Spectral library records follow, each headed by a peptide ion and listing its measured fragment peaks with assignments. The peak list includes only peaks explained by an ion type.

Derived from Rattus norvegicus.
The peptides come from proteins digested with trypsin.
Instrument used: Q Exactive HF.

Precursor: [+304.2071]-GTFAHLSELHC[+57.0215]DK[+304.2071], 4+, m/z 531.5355
110.071	100 [H immonium]
681.389	48 [b4]
726.378	29 [y3]
818.448	26 [b5]
610.352	22 [b3]
863.436	20 [y4]
1147.607	16 [b8]
566.348	15 [y2]
1129.596	14 [b8-H2O]
451.320	13 [y1]
463.284	13 [b2]
120.081	12 [F immonium]
1192.595	12 [y7]
1305.680	10 [y8]
1442.739	10 [y9]
1018.564	9 [b7]
931.532	8 [b6]
790.453	7 [a5]
251.150	7 [int(HL)]
1260.692	7 [b9]
1000.554	6 [b7-H2O]
653.395	6 [a4]
582.357	5 [a3]
223.155	5 [int(HL-CO)]
976.522	5 [y5]
2123.119	4 [precursor]
467.225	4 [int(HLSE)]
305.214	4 [intact tag]
1119.612	3 [a8]
1513.776	3 [y10]
1105.570	2 [y6]
592.341	2 [b3-H2O]
209.103	2 [int(AH)]
445.274	2 [b2-H2O]
362.236	2 [b1]
330.166	2 [int(LSE)]
435.289	2 [a2]
1232.695	2 [a9]
312.156	1 [int(LSE-H2O)]
1397.752	1 [b10]
217.082	1 [int(SE)]
903.539	1 [a6]
181.108	1 [int(AH-CO)]
363.692	1 [y3 2+]
Conf.: 0.99

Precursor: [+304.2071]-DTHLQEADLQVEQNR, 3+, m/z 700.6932
658.348	100 [b3]
630.353	57 [a3]
110.071	48 [H immonium]
886.474	45 [y7]
1201.581	45 [y10]
1214.598	42 [b8]
1072.539	40 [y9]
521.289	34 [b2]
1001.501	34 [y8]
1329.640	33 [y11]
771.432	32 [b4]
899.491	27 [b5]
773.390	26 [y6]
420.241	26 [b1]
1028.533	23 [b6]
645.332	22 [y5]
1312.616	21 [y11-NH3]
1442.724	16 [y12]
546.263	13 [y4]
743.438	10 [a4]
417.221	9 [y3]
1183.566	9 [y10-H2O]
175.119	9 [y1]
1099.571	9 [b7]
640.337	8 [b3-H2O]
756.363	7 [y6-NH3]
239.114	7 [int(TH)]
1311.630	7 [y11-H2O]
242.150	6 [int(LQ)]
1327.682	6 [b9]
871.496	6 [a5]
2100.070	5 [precursor]
503.279	5 [b2-H2O]
1197.571	4 [b8-NH3]
305.215	4 [intact tag]
1455.739	4 [b10]
1000.538	4 [a6]
984.476	4 [y8-NH3]
258.109	4 [int(QE)]
755.380	3 [y6-H2O]
352.198	3 [int(THL)]
272.135	3 [y2-NH3]
Conf.: 0.99